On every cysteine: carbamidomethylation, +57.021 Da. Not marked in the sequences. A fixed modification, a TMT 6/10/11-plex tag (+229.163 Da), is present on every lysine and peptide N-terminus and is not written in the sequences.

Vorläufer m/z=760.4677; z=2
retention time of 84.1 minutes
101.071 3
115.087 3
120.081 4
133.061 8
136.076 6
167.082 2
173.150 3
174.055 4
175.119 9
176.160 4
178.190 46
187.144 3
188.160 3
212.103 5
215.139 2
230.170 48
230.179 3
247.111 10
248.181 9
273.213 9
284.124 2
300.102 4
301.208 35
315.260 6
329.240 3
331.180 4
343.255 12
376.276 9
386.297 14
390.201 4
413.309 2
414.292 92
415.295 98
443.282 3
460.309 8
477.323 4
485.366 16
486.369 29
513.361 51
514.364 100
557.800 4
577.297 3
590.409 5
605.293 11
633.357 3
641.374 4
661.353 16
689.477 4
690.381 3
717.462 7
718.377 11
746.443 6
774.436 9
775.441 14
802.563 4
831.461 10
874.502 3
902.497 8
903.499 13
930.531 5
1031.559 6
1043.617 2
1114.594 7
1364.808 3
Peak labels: y1+ +K (376.28) | y2+ +T (477.32) | y3+ +L (590.41) | y4+ +V (689.48) | y5+ +I (802.56) | b1+ +C (390.20) | b4+ +SGA (605.29) | b5+ +I (718.38) | b6+ +I (831.46) | b7+ +V (930.53) | b8+ +L (1043.62) | a4+ (577.30) | a5+ (690.38) | intact tag (230.17)
Assignment: CSGAIIVLTK
Certainty: very likely
PTMs: only the fixed ones
Explained intensity: 15%
Bonds covered: 7 of 9
Source protein: Pyruvate kinase PKM (PKM, P14618)
Residues: 424-433
Species: Homo sapiens
Precursor neutral mass: 1518.921 Da
Cleavage: one end was not made by the enzyme
Residues whose order the peaks leave open: S2-A4

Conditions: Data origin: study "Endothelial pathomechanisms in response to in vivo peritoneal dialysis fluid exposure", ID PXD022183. Sample: Homo sapiens. Micro-dissected arteriolar rings lysed in urea/thiourea/CHAPS buffer, FASP tryptic digestion, TMT 10-plex labelling, pooled, high-pH reverse-phase offline fractionation, low-pH nano-LC-MS/MS with data-dependent top-15 HCD on Orbitrap. Protein cleavage by trypsin. Spectra were recorded on Q Exactive using HCD fragmentation.